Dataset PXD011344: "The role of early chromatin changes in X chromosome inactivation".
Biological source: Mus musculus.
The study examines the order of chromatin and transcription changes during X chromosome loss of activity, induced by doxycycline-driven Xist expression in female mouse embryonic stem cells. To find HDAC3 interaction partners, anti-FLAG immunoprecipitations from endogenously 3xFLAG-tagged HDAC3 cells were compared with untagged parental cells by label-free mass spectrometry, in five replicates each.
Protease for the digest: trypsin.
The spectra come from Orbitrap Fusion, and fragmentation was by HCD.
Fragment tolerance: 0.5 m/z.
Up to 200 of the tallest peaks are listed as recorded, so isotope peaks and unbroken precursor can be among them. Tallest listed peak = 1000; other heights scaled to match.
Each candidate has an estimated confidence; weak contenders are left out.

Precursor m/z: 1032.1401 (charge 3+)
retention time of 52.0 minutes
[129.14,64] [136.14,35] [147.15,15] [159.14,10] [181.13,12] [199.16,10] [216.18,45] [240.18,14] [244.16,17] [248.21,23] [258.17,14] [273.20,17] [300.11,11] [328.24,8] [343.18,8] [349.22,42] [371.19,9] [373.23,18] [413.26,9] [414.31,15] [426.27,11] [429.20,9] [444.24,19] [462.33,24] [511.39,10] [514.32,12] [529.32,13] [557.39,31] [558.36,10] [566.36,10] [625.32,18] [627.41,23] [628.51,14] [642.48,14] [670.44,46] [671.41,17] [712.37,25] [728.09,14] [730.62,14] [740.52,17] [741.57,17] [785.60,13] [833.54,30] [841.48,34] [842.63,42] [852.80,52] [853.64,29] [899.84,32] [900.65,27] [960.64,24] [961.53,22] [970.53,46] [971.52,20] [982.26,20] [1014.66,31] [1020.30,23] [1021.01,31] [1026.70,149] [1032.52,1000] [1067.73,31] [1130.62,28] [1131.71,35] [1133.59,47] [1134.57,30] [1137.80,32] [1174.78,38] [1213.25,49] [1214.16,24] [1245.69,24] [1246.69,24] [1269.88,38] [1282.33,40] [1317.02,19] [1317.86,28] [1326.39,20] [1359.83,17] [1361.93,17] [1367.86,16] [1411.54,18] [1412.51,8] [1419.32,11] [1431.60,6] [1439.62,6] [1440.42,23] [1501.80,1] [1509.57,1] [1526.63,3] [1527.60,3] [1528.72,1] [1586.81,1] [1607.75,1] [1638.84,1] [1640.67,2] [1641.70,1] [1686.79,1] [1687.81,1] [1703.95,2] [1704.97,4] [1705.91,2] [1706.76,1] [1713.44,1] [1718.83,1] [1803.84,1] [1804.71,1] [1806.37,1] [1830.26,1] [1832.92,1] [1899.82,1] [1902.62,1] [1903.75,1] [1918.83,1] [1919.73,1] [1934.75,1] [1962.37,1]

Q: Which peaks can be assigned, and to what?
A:
147.15	y1
248.21	y2
349.22	y3
462.33	y4
625.32	y5
712.37	y6
841.48	y7
970.53	y8
1133.59	y9
1411.54	y11
1803.84	y14
1918.83	y15
1067.73	y17^2
1131.71	y18^2
1213.25	y19^2
1269.88	y20^2
1326.39	y21^2
1361.93	y22^2
1419.32	y23^2
258.17	b2
373.23	b3
444.24	b4
557.39	b5
670.44	b6
833.54	b7
728.09	b12^2
842.63	b14^2
899.84	b15^2
1317.02	b21^2
129.14	y1-H2O
240.18	b2-H2O
426.27	b4-H2O
529.32	a5
136.14	immonium Y
558.36	b5+i
671.41	b6+i
971.52	y8+i
1134.57	y9+i
1412.51	y11+i
1804.71	y14+i

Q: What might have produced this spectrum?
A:
#1 KEDALLYQSKDYNDDYYEESYLTTK - secure

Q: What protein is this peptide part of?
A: Emerin (Emd, O08579), residues 80 to 104.

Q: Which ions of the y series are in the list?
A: y1, y2, y3, y4, y5, y6, y7, y8, y9, y11, y14, y15, y17, y18, y19, y20, y21, y22 and y23.

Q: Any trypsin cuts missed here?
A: Cleavage was missed after K1 and K10, for a total of 2.